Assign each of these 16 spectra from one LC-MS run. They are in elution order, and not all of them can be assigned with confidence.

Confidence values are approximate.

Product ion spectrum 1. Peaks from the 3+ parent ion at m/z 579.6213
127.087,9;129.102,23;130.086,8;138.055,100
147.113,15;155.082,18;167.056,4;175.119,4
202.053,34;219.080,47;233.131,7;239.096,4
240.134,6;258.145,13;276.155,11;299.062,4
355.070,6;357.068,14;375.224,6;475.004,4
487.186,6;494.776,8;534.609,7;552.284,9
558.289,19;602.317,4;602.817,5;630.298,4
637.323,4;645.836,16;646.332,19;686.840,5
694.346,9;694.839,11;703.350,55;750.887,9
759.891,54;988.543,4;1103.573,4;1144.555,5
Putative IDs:
1. AM(+15.99)INSTN(+0.98)AEREKVEK	98%
Modified residues: oxidation on M2 and deamidation on N7; Chemical formula: C70H121N21O28S; Intensity explained: 59%; Measured neutral mass: 1735.842 Da
Labelled peaks: 703.350 y12²⁺ | 759.891 y13²⁺ | 219.080 b2 | 129.102 y1-H2O | 558.289 precursor-CH4SO³⁺ | 646.332 y11²⁺ | 155.082 b2-CH4SO | 147.113 y1 | 258.145 y2-H2O | 276.155 y2 | 694.839 y12-NH3²⁺ | 552.284 y9²⁺ | 750.887 y13-H2O²⁺ | 694.346 y12-H2O²⁺ | 130.086 y1-NH3 | 494.776 y8²⁺ | 375.224 y3 | 602.817 y10²⁺ | 1103.573 y9 | 637.323 y11-H2O²⁺ | 988.543 y8

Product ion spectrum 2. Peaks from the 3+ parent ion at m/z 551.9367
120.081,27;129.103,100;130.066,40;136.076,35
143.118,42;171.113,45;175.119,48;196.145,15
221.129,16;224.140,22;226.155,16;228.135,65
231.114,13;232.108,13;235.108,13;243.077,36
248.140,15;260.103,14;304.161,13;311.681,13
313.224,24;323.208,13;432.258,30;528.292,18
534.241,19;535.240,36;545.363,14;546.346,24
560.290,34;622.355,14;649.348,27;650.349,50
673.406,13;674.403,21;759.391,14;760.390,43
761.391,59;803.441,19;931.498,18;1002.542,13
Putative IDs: unknown
Measured neutral mass: 1652.788 Da

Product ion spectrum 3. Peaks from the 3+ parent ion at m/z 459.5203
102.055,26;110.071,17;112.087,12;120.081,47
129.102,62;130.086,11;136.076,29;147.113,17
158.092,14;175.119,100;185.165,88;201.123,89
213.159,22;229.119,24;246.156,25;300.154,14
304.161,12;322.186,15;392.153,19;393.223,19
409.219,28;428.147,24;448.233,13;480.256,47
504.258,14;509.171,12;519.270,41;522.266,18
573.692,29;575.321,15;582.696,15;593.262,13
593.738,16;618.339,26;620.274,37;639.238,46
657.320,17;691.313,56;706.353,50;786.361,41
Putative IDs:
1. VLEEAC(+57.02)DEFAR + a calcium ion in place of two protons (+37.947 Da) (site open)	90%
Measured neutral mass: 1375.539 Da
Labelled peaks: 175.119 y1 | 185.165 a2 | 120.081 imm F | 639.238 y10²⁺ | 573.692 y9-H2O²⁺ | 102.055 imm E | 246.156 y2 | 213.159 b2 | 393.223 y3 | 522.266 y4 | 582.696 y9²⁺ | 504.258 y4-H2O | 158.092 y1-NH3 | 509.171 y8-H2O²⁺ | 112.087 imm R-NH3

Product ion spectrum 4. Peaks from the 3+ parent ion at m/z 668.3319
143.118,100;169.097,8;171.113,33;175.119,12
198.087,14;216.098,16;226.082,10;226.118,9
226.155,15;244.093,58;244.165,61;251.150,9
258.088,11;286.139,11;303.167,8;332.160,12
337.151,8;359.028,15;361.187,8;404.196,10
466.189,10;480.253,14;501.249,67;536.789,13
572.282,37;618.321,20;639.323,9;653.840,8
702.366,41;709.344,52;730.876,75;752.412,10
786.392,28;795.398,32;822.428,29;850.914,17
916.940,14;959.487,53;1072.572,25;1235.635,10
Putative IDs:
1. GLN(+0.98)QEGPAYIHIHAPC(+57.02)PK	98%
Modified residues: deamidation on N3 and carbamidomethylation on C16; Chemical formula: C89H135N25O26S; Intensity explained: 88%; Measured neutral mass: 2001.974 Da
Labelled peaks: 143.118 a2 | 730.876 y13²⁺ | 501.249 y4 | 244.165 y2 | 244.093 N(+0.98)Q internal | 959.487 y8 | 709.344 y6 | 702.366 y12²⁺ | 572.282 y5 | 171.113 b2 | 795.398 y14²⁺ | 822.428 y7 | 786.392 y14-H2O²⁺ | 1072.572 y9 | 618.321 y10²⁺ | 850.914 y15-NH3²⁺ | 216.098 N(+0.98)Q-CO internal | 226.155 y2-H2O | 916.940 y16²⁺ | 536.789 y9²⁺ | 332.160 PAY internal | 286.139 b3 | 404.196 y3 | 466.189 HAPC(+57.02) internal | 1235.635 y10 | 226.118 GPA internal | 251.150 IH internal | 653.840 y11²⁺ | 169.097 PA internal

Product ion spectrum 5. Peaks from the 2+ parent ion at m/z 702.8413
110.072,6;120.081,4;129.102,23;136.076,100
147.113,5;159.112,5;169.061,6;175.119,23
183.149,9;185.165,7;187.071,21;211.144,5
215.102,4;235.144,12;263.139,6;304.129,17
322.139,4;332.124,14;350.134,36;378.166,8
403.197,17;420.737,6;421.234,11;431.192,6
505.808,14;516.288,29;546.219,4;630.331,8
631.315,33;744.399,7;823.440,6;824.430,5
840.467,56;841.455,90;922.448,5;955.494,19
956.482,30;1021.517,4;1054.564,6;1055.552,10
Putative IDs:
1. EGYVDPLN(+0.98)GNAVR	98%
Modified residues: deamidation on N8; Chemical formula: C60H93N17O22; Intensity explained: 69%; Measured neutral mass: 1403.668 Da
Labelled peaks: 136.076 imm Y | 841.455 y8 | 350.134 b3 | 631.315 y6 | 956.482 y9 | 516.288 y5 | 175.119 y1 | 187.071 b2 | 332.124 b3-H2O | 235.144 YV-CO internal | 421.234 y8²⁺ | 1055.552 y10 | 183.149 PL-CO internal | 378.166 YVD internal | 744.399 y7 | 431.192 b4-H2O | 263.139 YV internal | 169.061 b2-H2O | 211.144 PL internal | 824.430 y8-NH3 | 215.102 VD internal | 322.139 a3 | 546.219 b5-H2O

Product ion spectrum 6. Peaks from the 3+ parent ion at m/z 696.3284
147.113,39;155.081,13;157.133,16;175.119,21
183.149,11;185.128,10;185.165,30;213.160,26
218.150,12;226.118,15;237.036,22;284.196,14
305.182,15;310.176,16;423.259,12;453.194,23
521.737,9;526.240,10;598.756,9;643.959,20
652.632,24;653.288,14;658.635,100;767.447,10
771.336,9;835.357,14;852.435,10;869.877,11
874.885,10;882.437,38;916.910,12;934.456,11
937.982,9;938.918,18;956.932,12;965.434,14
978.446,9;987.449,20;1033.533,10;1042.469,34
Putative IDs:
1. IPGAYHIDYQTATAIESAK, carrying a calcium ion in place of two protons (+37.947 Da) at an undetermined site	40%
Measured neutral mass: 2085.963 Da
Labelled peaks: 658.635 y18³⁺ | 147.113 y1 | 453.194 b8²⁺ | 987.449 y18²⁺ | 938.918 y17²⁺ | 305.182 y3 | 226.118 PGA internal | 218.150 y2 | 183.149 a2 | 526.240 PGAYH internal | 874.885 y15²⁺ | 978.446 y18-H2O²⁺ | 598.756 b10²⁺

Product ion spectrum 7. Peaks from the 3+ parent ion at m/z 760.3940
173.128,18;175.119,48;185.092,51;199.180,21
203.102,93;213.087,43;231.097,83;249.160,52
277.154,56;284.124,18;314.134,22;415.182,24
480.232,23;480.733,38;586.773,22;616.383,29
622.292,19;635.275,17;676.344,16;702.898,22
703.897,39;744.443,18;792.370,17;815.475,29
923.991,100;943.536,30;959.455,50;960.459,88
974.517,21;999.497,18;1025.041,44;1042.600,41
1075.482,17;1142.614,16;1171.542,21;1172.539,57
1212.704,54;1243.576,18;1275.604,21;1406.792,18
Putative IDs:
1. TETTPDDIH(+57.02)GIVQAQGVLTAR	75%
Measured neutral mass: 2278.160 Da
Labelled peaks: 923.991 y17²⁺ | 203.102 a2 | 231.097 b2 | 1212.704 y12 | 175.119 y1 | 1025.041 y19²⁺ | 213.087 b2-H2O | 1042.600 y10 | 703.897 y13²⁺ | 943.536 y9 | 815.475 y8 | 616.383 y6 | 415.182 b4-H2O | 314.134 b3-H2O | 974.517 y18²⁺ | 744.443 y7 | 1406.792 y13 | 635.275 PDDIH(+57.02) internal

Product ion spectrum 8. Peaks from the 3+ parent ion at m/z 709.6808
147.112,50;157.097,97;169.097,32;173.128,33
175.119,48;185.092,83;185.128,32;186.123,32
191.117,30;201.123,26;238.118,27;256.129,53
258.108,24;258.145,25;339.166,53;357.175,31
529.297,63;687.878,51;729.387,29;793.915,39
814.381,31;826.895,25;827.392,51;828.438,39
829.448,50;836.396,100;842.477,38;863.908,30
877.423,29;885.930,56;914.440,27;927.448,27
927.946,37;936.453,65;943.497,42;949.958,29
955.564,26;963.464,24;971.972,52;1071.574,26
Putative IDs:
1. SPATVGTVPIYQATVEAQEK + a calcium ion in place of two protons (+37.947 Da) (site open)	40%
Measured neutral mass: 2126.021 Da
Labelled peaks: 836.396 y15²⁺ | 157.097 a2 | 185.092 b2 | 936.453 y17²⁺ | 885.930 y16²⁺ | 339.166 b4-H2O | 256.129 b3 | 971.972 y18²⁺ | 827.392 y15-H2O²⁺ | 147.112 y1 | 927.946 y17-NH3²⁺ | 173.128 TV-CO internal | 169.097 PA internal | 357.175 b4 | 877.423 y16-NH3²⁺ | 238.118 b3-H2O | 927.448 y17-H2O²⁺ | 201.123 TV internal | 258.145 y2-H2O | 963.464 y18-NH3²⁺ | 258.108 QE internal

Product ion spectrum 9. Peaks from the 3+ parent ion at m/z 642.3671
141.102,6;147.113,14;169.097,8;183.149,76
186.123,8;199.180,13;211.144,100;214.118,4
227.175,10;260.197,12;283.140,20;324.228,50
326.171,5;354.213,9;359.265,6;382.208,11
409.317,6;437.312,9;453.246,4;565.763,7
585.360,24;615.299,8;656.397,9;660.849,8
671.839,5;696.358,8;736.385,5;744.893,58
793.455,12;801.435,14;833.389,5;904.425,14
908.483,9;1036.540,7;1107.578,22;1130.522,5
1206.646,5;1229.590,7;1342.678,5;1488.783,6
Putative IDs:
1. PLNAQVIGADSSLDLAVLK picked at isotope +1	25%
2. AIAAALALARPGDM(+15.99)VVIAGK picked at isotope +1	20%
3. AIAAALALARP(+15.99)GDMVVIAGK picked at isotope +1	10%
Measured neutral mass: 1924.079 Da (M+1 peak)
Labelled peaks, assuming the first: 211.144 b2 | 183.149 a2 | 147.113 y1 | 260.197 y2 | 793.455 b8 | 359.265 y3

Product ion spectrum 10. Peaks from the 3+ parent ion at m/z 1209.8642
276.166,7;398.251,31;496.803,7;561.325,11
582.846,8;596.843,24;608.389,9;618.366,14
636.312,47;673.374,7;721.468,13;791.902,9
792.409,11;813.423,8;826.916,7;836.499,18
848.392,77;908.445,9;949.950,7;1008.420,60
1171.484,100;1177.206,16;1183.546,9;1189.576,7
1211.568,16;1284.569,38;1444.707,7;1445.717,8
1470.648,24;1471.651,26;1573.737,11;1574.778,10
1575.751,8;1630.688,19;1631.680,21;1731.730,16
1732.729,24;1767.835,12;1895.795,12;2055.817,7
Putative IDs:
1. IQRPIIDREAC(+47.98)TEC(+57.02)YTC(+57.02)WIYC(+57.02)PDSC(+57.02)ITR	85%
Modified residues: trioxidation on C11, carbamidomethylation on C14, carbamidomethylation on C17, carbamidomethylation on C21 and carbamidomethylation on C25; Chemical formula: C151H235N43O51S5; Intensity explained: 76%; Measured neutral mass: 3626.571 Da
Labelled peaks: 1171.484 y9 | 848.392 y7 | 1008.420 y8 | 636.312 y5 | 1284.569 y10 | 398.251 b3 | 1471.651 y11 isotope | 1470.648 y11 | 1732.729 y13 isotope | 596.843 b10²⁺ | 1631.680 y12 isotope | 1630.688 y12 | 836.499 b7 | 1731.730 y13 | 721.468 b6 | 561.325 b9²⁺ | 608.389 b5 | 1445.717 b12 isotope | 496.803 b8²⁺ | 276.166 y2 | 1444.707 b12

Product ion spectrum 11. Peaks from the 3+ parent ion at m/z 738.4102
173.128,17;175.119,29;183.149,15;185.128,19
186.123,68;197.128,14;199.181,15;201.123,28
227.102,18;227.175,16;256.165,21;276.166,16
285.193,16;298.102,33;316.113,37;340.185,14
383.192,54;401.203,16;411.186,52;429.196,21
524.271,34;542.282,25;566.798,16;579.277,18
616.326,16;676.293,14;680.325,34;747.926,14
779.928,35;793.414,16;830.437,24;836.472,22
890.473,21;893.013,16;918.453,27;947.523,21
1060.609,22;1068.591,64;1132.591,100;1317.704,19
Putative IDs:
1. Q(+0.98)ADILIAAVGKPELITGDM(+15.99)IK	90%
Modified residues: deamidation on Q1 and oxidation on M19; Chemical formula: C98H169N23O32S; Intensity explained: 72%; Measured neutral mass: 2212.209 Da
Labelled peaks: 1132.591 y10 | 186.123 GK internal | 1068.591 y10-CH4SO | 411.186 b4-H2O | 316.113 b3 | 779.928 y15²⁺ | 680.325 y6 | 524.271 b5-H2O | 298.102 b3-H2O | 542.282 b5 | 836.472 y16²⁺ | 256.165 IAA internal | 429.196 b4 | 1317.704 y12 | 185.128 IA internal | 227.102 PE internal | 579.277 y5 | 227.175 IL internal | 616.326 y6-CH4SO | 285.193 VGK internal | 793.414 y7 | 401.203 a4 | 893.013 y17²⁺ | 566.798 y10²⁺ | 199.181 IL-CO internal | 747.926 y15-CH4SO²⁺ | 340.185 PEL internal

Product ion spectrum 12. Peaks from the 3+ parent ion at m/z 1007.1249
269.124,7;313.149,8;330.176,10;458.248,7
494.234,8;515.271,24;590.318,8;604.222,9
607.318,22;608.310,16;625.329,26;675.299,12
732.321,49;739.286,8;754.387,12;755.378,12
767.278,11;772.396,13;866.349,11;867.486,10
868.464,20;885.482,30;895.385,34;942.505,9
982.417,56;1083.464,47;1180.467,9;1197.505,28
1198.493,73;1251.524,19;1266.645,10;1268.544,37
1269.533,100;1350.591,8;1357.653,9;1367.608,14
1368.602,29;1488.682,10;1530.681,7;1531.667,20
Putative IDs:
1. AAGPNTIFIGPTGC(+57.02)MYVANTSYGC(+57.02)GPWR picked at isotope +1	45%
2. AAGPNTIFIGPTGC(+57.02)MYVAN(+0.98)TSYGC(+57.02)GPWR	35%
Deamidation and a 13C precursor both add about 1 Da.
Measured neutral mass: 3018.353 Da (M+1 peak)
Labelled peaks, assuming the first: 982.417 y8 | 732.321 y6 | 1083.464 y9 | 1268.544 y11 | 895.385 y7 | 885.482 b9 | 1368.602 y12 isotope | 1197.505 y10 | 625.329 b7 | 515.271 y4 | 607.318 b7-H2O | 1251.524 y11-NH3 | 1367.608 y12 | 772.396 b8 | 755.378 b8-NH3 | 754.387 b8-H2O | 675.299 y5 | 1488.682 b15 | 942.505 b10 | 1357.653 b14 | 313.149 PNT internal | 1350.591 y12-NH3 | 494.234 b6-H2O | 1530.681 y13 | 458.248 y3 | 269.124 GPN internal

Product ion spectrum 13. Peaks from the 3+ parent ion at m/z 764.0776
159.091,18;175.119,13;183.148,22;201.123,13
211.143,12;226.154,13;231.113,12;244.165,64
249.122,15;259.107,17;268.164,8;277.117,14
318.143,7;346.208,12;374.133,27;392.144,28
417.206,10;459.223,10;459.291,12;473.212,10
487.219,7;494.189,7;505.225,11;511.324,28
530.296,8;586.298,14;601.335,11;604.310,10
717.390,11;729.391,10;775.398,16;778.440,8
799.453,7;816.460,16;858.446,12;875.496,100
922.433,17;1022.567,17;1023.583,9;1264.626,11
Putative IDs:
1. LSAGAGFIVPITGAIM(+15.99)TM(+31.99)PGLPK	40%
Measured neutral mass: 2289.211 Da
Labelled peaks: 244.165 y2 | 511.324 y5 | 922.433 y8 | 816.460 b9 | 775.398 y7 | 586.298 b7-H2O | 201.123 b2 | 226.154 y2-H2O | 717.390 b8 | 1264.626 y12 | 604.310 b7 | 268.164 PGL internal

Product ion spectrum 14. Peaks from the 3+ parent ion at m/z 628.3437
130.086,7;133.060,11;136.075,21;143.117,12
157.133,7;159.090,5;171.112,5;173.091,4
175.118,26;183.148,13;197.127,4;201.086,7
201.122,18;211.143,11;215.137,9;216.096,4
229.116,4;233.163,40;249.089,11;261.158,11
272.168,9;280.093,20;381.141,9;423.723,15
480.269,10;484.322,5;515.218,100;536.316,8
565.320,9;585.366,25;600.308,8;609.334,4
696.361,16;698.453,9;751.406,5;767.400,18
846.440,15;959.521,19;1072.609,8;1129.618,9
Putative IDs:
1. Q(+0.98)EQGVLTAEDLITVLPR	55%
2. QEQ(+0.98)GVLTAEDLITVLPR	15%
Measured neutral mass: 1882.009 Da
Labelled peaks, assuming the first: 175.118 y1 | 585.366 y5 | 698.453 y6 | 272.168 y2 | 484.322 y4

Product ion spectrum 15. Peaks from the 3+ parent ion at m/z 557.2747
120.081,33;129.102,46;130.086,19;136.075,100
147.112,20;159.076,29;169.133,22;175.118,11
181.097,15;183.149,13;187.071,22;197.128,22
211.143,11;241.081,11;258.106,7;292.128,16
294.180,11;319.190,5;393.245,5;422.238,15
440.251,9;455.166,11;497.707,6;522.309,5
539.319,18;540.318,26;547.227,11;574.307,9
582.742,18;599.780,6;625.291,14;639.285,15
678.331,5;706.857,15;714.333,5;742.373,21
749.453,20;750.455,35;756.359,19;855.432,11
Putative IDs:
1. DAAALEGENLAALVFK with a calcium ion in place of two protons (+37.947 Da) (unlocalised)	40%
Measured neutral mass: 1668.802 Da
Labelled peaks: 129.102 y1-H2O | 120.081 imm F | 159.076 a2 | 187.071 b2 | 197.128 y3²⁺ | 742.373 y14²⁺ | 147.112 y1 | 130.086 y1-NH3 | 706.857 y13²⁺ | 294.180 y2 | 258.106 b3 | 393.245 y3

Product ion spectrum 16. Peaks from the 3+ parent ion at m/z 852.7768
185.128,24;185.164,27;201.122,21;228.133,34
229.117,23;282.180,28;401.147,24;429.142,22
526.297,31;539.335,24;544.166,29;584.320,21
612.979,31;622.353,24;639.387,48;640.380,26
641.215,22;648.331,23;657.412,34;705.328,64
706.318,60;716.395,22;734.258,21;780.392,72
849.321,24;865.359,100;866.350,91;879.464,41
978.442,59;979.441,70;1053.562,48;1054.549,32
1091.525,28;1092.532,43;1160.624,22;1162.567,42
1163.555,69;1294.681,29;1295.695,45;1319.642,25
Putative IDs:
1. VLNQAILDGELAGVALIC(+57.02)GC(+57.02)N(+0.98)NLK	45%
2. VLNQAILDGELAGVALIC(+57.02)GC(+57.02)NN(+0.98)LK	40%
Localization is not certain.
Measured neutral mass: 2555.309 Da
Labelled peaks, assuming the first: 866.350 y7 | 979.441 y8 | 1163.555 y10 | 706.318 y6 | 1053.562 b10 | 639.387 b6 | 1092.532 y9 | 228.133 AGV internal | 526.297 b5 | 1294.681 b13 | 185.164 a2 | 1319.642 y12 | 849.321 y7-NH3 | 622.353 b6-NH3

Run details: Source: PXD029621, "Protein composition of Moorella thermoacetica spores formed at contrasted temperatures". Material from Moorella thermoacetica ATCC 39073 was analysed. The sample: strain: ATCC 39073; material: spores; treatment: sporulation at 55 °C; medium: meat liver agar; extract: total spore protein extract. The protease here was trypsin. The instrument in this experiment was Exactive Plus; ions were fragmented by HCD.